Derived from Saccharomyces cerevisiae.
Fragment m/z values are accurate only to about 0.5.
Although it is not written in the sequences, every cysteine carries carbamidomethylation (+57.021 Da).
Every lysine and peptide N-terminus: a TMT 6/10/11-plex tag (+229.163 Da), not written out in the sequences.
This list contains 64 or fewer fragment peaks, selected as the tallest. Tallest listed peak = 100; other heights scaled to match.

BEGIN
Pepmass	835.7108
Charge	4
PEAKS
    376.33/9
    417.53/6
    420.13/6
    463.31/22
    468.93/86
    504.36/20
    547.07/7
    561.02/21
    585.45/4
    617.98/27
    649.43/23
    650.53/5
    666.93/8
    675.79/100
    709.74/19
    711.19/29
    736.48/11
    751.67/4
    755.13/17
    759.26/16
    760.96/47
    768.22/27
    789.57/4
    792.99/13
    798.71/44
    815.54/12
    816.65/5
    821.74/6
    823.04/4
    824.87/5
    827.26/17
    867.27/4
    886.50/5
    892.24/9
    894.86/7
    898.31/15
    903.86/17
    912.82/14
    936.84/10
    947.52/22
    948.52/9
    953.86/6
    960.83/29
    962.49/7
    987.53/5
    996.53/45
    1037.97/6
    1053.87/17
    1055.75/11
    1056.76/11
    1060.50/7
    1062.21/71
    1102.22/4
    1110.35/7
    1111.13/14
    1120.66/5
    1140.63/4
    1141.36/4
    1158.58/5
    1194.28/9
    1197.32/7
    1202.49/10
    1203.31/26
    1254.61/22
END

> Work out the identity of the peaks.
675.79 [b8^2] | 468.93 [b4^2] | 760.96 [b14^3] | 996.53 [y13^2] | 798.71 [b15^3] | 960.83 [y12^2] | 711.19 [b9^2] | 768.22 [b10^2] | 617.98 [b7^2] | 649.43 [y3] | 1254.61 [b16^2] | 947.52 [y6] | 463.31 [y2] | 561.02 [b6^2] | 504.36 [b5^2] | 709.74 [y8^2] | 1053.87 [y14^2] | 912.82 [b12^2 or y20-H2O^3] | 815.54 [y5-H2O] | 736.48 [y4] | 1202.49 [y17^2] | 948.52 [y6+i] | 376.33 [y1] | 1060.50 [y7] | 1197.32 [b15^2] | 650.53 [y3+i] | 1120.66 [b6] | 816.65 [y5-H2O+i] | 1140.63 [b14^2]

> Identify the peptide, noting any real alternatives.
1. KFSDALNDANECVKINPSWSK	0.99

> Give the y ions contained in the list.
y1, y2, y3, y4, y6, y7, y8, y12, y13, y14 and y17.

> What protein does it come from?
Heat shock protein STI1 (STI1, P15705), residues 55 to 75.

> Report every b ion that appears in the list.
b4, b5, b6, b7, b8, b9, b10, b14, b15 and b16.

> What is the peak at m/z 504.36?
The ion b5^2 accounts for m/z 504.36: the first 5 residues (KFSDA), charge 2+.